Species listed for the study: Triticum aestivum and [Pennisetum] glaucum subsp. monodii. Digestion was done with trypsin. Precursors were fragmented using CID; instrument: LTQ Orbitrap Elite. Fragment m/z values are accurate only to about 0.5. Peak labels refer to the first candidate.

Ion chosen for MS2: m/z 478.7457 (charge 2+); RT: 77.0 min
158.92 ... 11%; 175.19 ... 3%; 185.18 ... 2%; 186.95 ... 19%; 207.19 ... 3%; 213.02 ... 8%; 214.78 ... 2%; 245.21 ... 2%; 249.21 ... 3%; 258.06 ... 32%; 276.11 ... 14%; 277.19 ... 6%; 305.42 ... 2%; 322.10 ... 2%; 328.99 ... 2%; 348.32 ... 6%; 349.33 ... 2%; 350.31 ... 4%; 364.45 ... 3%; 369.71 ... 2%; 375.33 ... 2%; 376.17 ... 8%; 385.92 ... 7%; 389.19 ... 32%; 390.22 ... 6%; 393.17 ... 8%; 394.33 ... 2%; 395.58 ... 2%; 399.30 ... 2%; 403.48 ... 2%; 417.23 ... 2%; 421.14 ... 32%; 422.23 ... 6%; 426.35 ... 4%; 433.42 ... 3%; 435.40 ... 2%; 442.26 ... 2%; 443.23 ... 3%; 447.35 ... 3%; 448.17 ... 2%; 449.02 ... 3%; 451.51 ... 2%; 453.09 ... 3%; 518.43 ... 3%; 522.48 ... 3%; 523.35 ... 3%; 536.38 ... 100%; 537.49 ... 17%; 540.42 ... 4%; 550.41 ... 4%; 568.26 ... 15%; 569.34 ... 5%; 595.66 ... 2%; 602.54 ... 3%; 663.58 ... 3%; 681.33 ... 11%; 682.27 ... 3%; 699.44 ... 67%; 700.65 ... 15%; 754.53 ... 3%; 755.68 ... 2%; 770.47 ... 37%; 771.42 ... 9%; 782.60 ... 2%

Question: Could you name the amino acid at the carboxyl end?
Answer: Residue: arginine (R).

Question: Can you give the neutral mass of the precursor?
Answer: The m/z less the proton mass (1.00728), all multiplied by 2, is 955.477 Da.

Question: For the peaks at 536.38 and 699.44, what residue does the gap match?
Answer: The gap is 163.06, which matches tyrosine (Y), residue mass 163.06.

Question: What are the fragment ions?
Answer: 175.19 y1, 276.11 y2, 389.19 y3, 536.38 y4, 699.44 y5, 770.47 y6, 186.95 b2, 258.06 b3, 421.14 b4, 568.26 b5, 681.33 b6, 158.92 a2, 393.17 a4, 390.22 y3 isotope, 422.23 b4 isotope, 537.49 y4 isotope, 569.34 b5 isotope, 771.42 y6 isotope

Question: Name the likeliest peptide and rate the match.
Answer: DAAYFLTR (confidence 99%)

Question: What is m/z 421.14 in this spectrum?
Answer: What appears at m/z 421.14 is b4, namely the first 4 residues (DAAY), charge 1+.

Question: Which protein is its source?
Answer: Peroxidase (LOC123152298, A0A3B6RN77, Triticum aestivum), residues 131 to 138 (shared; other genes: 2).

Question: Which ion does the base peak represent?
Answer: Assignment for m/z 536.38: y4, i.e. the last 4 residues (FLTR), charge 1+.

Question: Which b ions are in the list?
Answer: b2, b3, b4, b5 and b6.